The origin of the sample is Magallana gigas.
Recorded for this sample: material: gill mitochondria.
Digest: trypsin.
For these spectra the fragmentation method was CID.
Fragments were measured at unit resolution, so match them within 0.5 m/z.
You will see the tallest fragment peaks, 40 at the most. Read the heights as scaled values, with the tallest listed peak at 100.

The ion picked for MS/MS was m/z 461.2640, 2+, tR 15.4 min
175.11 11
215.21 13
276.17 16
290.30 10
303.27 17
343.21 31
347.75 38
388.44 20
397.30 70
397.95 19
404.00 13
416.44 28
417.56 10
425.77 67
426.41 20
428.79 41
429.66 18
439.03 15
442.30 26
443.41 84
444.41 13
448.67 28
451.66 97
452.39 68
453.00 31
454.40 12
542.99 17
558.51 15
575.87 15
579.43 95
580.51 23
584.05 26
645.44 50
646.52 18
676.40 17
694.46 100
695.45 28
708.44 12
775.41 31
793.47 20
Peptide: AGVDYIRK (0.99)
Molecular formula: C41H68N12O12
Theoretical neutral mass: 920.5080 Da
Mass error: +5.9 ppm
Share of listed intensity explained: 52%
Bonds covered: 7 of 7
Neutral mass: 920.513 Da
Order taken from the database: none
Annotation:
694.46,y(5)
579.43,y(4)
397.30,y(6) 2+
452.39,precursor-H2O 2+
425.77,y(7) 2+
347.75,y(5) 2+
775.41,b(7)
343.21,b(4)
416.44,y(3)
695.45,y(5) iso1
580.51,y(4) iso1
388.44,b(7) 2+ or y(6)-H2O 2+
793.47,y(6)
303.27,y(2)
676.40,y(5)-H2O
417.56,y(3) iso1
290.30,y(4) 2+